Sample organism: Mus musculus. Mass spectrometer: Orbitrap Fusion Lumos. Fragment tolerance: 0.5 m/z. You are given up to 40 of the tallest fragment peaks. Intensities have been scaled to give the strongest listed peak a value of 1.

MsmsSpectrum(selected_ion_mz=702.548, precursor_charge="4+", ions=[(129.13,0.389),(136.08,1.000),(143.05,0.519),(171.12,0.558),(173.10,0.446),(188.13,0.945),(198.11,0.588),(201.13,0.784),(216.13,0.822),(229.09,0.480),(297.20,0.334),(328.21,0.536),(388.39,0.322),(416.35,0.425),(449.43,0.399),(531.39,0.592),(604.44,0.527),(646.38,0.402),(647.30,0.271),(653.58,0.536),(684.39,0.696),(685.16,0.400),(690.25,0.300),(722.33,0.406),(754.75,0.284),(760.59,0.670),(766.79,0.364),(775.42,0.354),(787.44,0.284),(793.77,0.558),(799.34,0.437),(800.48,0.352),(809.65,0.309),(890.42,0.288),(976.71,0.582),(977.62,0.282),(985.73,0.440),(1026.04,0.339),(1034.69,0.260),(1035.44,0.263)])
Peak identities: -
Peptide call: none found
Observed mass: 2806.163 Da